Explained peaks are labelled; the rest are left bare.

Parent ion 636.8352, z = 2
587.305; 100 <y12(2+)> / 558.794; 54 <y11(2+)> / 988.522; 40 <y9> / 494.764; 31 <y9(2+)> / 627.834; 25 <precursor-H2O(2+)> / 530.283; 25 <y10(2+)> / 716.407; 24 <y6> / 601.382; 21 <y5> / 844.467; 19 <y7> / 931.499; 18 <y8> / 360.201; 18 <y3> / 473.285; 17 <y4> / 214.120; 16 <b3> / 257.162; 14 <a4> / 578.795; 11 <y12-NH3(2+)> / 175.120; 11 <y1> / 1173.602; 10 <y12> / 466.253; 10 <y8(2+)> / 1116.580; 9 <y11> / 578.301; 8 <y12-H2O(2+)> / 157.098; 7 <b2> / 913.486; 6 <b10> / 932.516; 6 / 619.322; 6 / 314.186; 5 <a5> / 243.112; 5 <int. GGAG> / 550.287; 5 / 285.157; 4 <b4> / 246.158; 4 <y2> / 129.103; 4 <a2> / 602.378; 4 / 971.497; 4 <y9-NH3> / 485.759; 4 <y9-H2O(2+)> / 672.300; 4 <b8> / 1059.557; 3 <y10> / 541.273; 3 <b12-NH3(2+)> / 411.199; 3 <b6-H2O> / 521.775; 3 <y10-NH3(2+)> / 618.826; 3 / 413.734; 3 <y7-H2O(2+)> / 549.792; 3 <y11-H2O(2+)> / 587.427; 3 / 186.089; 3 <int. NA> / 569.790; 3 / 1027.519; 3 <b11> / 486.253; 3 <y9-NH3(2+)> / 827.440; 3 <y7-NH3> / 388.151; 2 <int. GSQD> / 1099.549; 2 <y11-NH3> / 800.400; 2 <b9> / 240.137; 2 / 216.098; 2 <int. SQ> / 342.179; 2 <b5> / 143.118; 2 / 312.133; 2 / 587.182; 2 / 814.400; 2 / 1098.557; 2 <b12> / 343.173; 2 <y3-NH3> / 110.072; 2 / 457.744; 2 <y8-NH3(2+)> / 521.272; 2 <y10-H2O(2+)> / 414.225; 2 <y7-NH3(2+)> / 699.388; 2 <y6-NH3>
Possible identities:
- VGGAGSQDKINAR	high, 90%
Molecular formula: C51H89N19O19 | Calculated monoisotopic mass: 1271.6582 Da | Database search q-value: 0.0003 | Order not fixed by the main ion series: none

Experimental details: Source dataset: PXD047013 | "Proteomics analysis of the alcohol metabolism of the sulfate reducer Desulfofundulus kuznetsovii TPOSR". Taxon: Desulfofundulus sp. TPOSR. Sample conditions: strain: TPOSR (DSM 110707); genome: GCF_011393055.1; material: cells; treatment: lactate (20 mM) as electron donor; time: mid-exponential phase. Digestion was done with trypsin. Acquisition details: instrument Orbitrap Exploris 480, fragmentation HCD.